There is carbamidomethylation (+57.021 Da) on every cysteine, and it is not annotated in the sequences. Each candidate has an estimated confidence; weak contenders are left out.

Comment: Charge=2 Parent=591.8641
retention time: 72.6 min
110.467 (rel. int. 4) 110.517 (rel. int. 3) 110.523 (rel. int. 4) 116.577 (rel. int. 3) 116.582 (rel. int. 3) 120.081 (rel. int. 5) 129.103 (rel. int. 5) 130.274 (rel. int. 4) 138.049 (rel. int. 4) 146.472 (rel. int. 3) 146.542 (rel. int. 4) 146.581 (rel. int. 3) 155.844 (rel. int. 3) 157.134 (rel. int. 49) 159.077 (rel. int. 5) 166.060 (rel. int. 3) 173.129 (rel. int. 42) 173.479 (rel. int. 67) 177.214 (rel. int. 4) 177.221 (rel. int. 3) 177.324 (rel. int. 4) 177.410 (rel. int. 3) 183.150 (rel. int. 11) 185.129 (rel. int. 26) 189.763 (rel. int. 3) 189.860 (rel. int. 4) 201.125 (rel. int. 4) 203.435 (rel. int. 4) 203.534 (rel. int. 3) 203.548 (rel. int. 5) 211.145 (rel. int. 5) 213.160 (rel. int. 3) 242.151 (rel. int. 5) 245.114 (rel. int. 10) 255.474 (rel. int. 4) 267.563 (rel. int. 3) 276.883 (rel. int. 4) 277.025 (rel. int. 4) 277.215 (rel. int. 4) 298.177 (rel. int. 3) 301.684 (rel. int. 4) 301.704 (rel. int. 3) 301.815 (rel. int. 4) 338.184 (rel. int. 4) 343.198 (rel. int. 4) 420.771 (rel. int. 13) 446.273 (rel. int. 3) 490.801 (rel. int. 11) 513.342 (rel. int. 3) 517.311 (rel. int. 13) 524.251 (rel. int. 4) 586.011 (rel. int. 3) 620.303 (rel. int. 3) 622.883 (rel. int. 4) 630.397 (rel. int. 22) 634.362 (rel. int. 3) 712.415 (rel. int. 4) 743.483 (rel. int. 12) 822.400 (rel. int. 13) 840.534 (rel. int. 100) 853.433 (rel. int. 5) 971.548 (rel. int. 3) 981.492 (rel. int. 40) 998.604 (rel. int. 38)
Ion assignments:
  157.134 a2
  159.077 int(GT)
  183.150 int(PI-CO)
  185.129 b2
  211.145 int(PI)
  242.151 b3
  343.198 b4
  420.771 y8 2+
  446.273 y4
  490.801 y10-H2O 2+
  517.311 y5
  630.397 y6
  743.483 y7
  840.534 y8
  998.604 y10
Putative IDs:
1. AIGTPIIALTGR, 99%
PTMs: none
Molecular formula: C53H95N15O15
Theoretical neutral mass: 1181.7132 Da
Intensity explained: 49%
Backbone bonds with an ion: 7 of 11
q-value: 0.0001
Organism: Nitratidesulfovibrio vulgaris

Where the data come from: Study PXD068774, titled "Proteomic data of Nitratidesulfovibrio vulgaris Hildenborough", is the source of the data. Sample species: Nitratidesulfovibrio vulgaris str. Hildenborough. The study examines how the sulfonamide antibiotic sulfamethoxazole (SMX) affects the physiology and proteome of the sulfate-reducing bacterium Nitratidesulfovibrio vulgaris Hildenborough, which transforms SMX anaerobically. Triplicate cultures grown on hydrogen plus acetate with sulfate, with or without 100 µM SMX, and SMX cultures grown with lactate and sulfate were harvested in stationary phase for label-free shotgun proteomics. Sample details: strain: Hildenborough DSM 644; material: whole cell pellet; treatment: no sulfamethoxazole; dose: 0 µM; medium: hydrogen, acetate, sulfate; time: day 31, late stationary phase; extract: tryptic digest of crude extract. Enzyme used for proteolysis: trypsin. Data were collected with HCD fragmentation on Orbitrap Fusion.